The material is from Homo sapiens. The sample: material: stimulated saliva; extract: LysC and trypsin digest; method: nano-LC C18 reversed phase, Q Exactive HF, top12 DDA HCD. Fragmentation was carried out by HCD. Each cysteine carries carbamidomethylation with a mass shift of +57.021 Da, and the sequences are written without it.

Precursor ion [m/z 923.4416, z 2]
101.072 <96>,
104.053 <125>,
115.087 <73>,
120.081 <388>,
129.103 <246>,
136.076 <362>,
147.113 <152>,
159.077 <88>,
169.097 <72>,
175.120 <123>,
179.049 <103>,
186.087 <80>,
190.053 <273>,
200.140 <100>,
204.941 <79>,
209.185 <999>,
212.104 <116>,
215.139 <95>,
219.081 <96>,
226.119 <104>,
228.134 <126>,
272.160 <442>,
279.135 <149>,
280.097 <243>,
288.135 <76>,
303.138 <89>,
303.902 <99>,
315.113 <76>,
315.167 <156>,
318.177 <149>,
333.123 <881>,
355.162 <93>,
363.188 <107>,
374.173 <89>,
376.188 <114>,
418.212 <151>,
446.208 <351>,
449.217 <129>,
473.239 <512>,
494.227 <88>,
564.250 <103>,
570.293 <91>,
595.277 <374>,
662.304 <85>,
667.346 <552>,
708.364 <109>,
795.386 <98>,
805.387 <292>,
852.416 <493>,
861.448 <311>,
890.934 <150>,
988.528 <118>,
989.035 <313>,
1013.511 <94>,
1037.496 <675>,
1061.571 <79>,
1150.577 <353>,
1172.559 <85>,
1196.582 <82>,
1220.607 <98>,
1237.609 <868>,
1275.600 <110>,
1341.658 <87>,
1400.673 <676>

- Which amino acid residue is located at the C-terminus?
  Lysine, i.e. K.

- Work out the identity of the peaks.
  104.053: immonium M, 129.103: y1-H2O, 136.076: immonium Y, 147.113: y1, 186.087: int(NA), 200.140: int(NL-CO), 215.139: int(LT), 219.081: b2, 228.134: int(NL), 315.113: b3-H2O, 315.167: int(SNL), 333.123: b3, 363.188: y3, 418.212: a4, 446.208: b4, 494.227: y4, 595.277: y5, 708.364: y6, 795.386: y7, 852.416: y8, 1037.496: y10, 1150.577: y11, 1237.609: y12, 1400.673: y13

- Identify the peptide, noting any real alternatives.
  * MSNLYSLNAGSLTMSEK, probability 99%

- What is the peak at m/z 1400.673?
  Peak at m/z 1400.673, assigned y13: the last 13 residues (YSLNAGSLTMSEK), charge 1+.

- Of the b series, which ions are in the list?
  b2, b3 and b4.